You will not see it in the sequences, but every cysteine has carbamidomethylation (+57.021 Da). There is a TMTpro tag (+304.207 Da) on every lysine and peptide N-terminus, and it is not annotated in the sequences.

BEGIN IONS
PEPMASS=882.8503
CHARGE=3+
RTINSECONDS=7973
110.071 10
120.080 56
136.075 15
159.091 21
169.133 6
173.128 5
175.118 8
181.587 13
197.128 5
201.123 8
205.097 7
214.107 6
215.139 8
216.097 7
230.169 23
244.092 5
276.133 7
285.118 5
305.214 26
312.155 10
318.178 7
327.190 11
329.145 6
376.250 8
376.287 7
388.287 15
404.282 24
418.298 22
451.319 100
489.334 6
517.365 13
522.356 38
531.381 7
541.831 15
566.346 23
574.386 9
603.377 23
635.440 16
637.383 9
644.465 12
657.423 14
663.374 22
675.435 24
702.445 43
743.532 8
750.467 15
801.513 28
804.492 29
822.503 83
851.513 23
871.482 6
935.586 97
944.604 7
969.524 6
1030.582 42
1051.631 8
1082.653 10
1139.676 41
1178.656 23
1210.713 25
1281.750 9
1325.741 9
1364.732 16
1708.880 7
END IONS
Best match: VLGTFLFGAAVSQSLTDLAK 0.99
Mods: only the fixed ones | Calculated monoisotopic mass: 2645.5289 Da | Backbone bonds with an ion: 16 of 19 | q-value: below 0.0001 | Protein: Phospholipid phosphatase 2 (Plpp2, Q9DAX2) | Position in protein: 98-117 | Organism: Mus musculus | Order not shown by the fragments: V11-Q13, S14-L15
Fragment ions:
ion	m/z
F immonium	120.080
int(SL-CO)	173.128
int(LT-H2O)	197.128
int(SL)	201.123
int(FG)	205.097
int(LT)	215.139
int(SQ)	216.097
int(FGA)	276.133
intact tag	305.214
int(LFG)	318.178
a1	376.287
b1	404.282
y1	451.319
b2	517.365
y2	522.356
b3	574.386
y3	635.440
b4-H2O	657.423
b4	675.435
y4	750.467
b5-H2O	804.492
b5	822.503
y5	851.513
b6	935.586
y7	1051.631
b7	1082.653
b8	1139.676
b9	1210.713
b10	1281.750
Looks chimeric with: LNAVVNDFWAEISESVDK/3 at m/z 882.14, with y2 566.346, b3 603.377, b4 702.445, b5 801.513, b7 1030.582

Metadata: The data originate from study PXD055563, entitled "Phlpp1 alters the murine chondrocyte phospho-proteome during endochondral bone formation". Organism of origin: Mus musculus. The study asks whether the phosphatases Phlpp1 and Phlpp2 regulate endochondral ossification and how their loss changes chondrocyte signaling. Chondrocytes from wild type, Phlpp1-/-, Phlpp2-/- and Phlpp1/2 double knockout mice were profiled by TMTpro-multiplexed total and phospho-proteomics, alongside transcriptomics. The sample: material: chondrocytes; extract: total protein (unenriched); fraction: 09. The digest was prepared with trypsin. MS instrument: Orbitrap Fusion Lumos.